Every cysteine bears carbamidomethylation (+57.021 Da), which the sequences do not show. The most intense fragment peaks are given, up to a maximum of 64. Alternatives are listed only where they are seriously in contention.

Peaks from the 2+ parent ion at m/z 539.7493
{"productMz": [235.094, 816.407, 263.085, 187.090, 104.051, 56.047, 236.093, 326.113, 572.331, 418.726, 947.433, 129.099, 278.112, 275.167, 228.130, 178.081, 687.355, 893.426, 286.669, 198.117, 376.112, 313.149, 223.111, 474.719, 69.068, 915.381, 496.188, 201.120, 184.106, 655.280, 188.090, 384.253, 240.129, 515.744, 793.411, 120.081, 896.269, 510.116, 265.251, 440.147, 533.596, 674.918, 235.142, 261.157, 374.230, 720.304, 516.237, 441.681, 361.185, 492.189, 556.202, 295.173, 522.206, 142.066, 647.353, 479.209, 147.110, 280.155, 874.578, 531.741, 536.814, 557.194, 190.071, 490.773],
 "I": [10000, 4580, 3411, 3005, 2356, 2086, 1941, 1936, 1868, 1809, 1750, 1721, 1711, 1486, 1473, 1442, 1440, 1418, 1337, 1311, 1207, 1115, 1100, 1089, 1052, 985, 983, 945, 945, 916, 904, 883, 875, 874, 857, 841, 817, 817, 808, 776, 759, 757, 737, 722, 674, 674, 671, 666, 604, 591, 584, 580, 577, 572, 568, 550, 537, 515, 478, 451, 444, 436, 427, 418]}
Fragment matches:
147.110 → y1 +K
275.167 → y2 +Q
374.230 → y3 +V
572.331 → y5 +PT
286.669 → y5(2+)
687.355 → y6 +D
816.407 → y7 +E
947.433 → y8 +M
263.085 → b2 +MM
129.099 → y1-H2O
376.112 → int. MED
104.051 → immonium M
Call: MMEDPTVQK 99%
Elemental formula: C44H75N11O16S2; Theoretical neutral mass: 1077.4835 Da; Mass error: +0.5 ppm; Matched intensity: 28%; Bond coverage: 7 of 8; Source protein: Protein TIC 40, chloroplastic (L484_009630, W9R4M4); Position in protein: 264-272

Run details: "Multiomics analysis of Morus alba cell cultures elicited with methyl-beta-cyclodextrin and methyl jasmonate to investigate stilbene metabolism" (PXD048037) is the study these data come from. The origin of the sample is Morus alba. Conditions of this sample: material: suspension culture cells; extract: total protein, phenol extraction, tryptic digest. Enzymatic digestion was performed using trypsin. Mass spectrometer 6550 iFunnel Q-TOF LC/MS, fragmentation CID.